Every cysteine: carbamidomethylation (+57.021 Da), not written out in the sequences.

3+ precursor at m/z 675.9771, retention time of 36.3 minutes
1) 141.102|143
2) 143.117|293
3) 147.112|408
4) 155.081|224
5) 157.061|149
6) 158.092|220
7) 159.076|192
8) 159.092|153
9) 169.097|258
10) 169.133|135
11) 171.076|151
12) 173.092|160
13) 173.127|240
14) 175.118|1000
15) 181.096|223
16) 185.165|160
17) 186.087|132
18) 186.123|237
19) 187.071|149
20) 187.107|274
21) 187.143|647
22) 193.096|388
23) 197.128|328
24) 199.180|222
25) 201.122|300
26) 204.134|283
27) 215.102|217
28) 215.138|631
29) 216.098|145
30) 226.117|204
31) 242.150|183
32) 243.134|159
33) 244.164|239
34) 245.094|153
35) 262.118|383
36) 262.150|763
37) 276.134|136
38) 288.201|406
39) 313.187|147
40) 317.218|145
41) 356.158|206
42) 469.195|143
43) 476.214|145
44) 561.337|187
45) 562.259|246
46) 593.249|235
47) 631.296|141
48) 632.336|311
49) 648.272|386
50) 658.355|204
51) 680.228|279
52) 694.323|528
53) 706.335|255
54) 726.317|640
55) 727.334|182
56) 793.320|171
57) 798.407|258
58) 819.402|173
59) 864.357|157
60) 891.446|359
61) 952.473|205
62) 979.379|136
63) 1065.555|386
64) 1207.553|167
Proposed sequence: VDFNVPM[Oxidation]NSDGKITDDSR - 99%
Molecular formula: C83H132N24O33S | Calculated monoisotopic mass: 2024.9109 Da | Precursor mass error: -0.7 ppm | Taxon: Phaeodactylum tricornutum | Observed mass: 2024.909 Da
Interpreted peaks: y1-NH3 at 158.092, y1 at 175.118, a2 at 187.107, b2 at 215.102, y2 at 262.150, b4 at 476.214, y5 at 593.249, y13-CH4SO^2+ at 694.323, y6 at 706.335, y13^2+ at 726.317, y8 at 891.446, y11 at 1207.553

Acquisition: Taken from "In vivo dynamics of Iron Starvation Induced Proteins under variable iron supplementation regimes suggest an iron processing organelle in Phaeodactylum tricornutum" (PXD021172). The sample is from Phaeodactylum tricornutum. Sample conditions: material: cells. The protease here was trypsin. Mass spectrometer used: Q Exactive Plus.